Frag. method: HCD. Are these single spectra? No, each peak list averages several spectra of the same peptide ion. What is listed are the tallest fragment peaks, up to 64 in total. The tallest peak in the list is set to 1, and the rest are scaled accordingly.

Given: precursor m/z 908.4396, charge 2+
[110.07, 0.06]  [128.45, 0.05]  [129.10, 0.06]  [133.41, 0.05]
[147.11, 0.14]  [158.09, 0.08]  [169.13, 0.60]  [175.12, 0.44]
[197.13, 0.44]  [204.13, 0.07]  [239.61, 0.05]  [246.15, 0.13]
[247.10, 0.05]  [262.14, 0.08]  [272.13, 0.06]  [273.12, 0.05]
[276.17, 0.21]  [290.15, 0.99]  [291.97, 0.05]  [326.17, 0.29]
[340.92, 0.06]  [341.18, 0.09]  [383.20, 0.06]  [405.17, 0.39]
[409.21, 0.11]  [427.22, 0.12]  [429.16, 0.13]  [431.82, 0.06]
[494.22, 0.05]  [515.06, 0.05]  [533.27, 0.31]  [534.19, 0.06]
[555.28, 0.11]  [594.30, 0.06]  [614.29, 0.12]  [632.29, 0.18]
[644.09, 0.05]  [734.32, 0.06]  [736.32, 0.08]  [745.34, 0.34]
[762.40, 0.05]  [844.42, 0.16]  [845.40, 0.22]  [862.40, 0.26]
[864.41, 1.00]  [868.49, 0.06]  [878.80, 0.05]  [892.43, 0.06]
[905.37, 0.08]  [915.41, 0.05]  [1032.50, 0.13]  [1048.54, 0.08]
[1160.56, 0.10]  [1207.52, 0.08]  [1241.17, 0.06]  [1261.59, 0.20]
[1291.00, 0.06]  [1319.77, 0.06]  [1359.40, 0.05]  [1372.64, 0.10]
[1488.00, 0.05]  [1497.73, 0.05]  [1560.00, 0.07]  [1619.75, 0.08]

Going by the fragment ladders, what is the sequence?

The precursor ion (m/z 908.4396, charge 2+) has a neutral mass of 1814.865 Da.

y series read C-terminus first; origin at water plus a proton (19.018):
y1 175.12: +156.10 = R
y2 290.15: +115.03 = D
y3 405.17: +115.02 = possibly D
y4 533.27: +128.10 = K
y6 745.34: +212.07 = perhaps D + P (order unknown)
y7 844.42: +99.08 = V
y9 1032.50: +188.08 = perhaps G + M, or S + T (order unknown)
y10 1160.56: +128.06 = Q
y? 1619.75: +459.19 = an unread stretch
Whole peptide (MH+) minus the last y ion: 196.12 = perhaps P + V (order unknown)

b ions in order from the N-terminus, measured from a proton (1.007):
b2 197.13: +196.12 = perhaps P + V (order unknown)
b3 326.17: +129.04 = E
b4 427.22: +101.05 = T
b5 555.28: +128.06 = Q

From b 555.28, y 1160.56 and the neutral mass: 101.04 = T

So far the sequence reads [gap 196.12]ETQTQ[gap 188.08]V[gap 212.07]K[gap 115.02]DR, with masses in place of the unread parts.

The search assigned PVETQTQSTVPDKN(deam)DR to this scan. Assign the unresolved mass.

PV accounts for the 196.12 gap (calc. 196.121).
ST accounts for the 188.08 gap (calc. 188.080).
PD accounts for the 212.07 gap (calc. 212.080).
N(deam) accounts for the 115.02 gap (calc. 115.027).
Total: 1814.865 Da calculated, 1814.865 Da from the precursor.

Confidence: 99%
Assignments: [(175.12, "y1"), (290.15, "y2"), (405.17, "y3"), (533.27, "y4"), (745.34, "y6"), (844.42, "y7"), (1032.50, "y9"), (1160.56, "y10"), (1619.75, "y14"), (197.13, "b2"), (326.17, "b3"), (427.22, "b4"), (555.28, "b5"), (158.09, "y1-17"), (273.12, "y2-17"), (1372.64, "y12-17"), (409.21, "b4-18"), (169.13, "a2"), (341.18, "PDK internal")]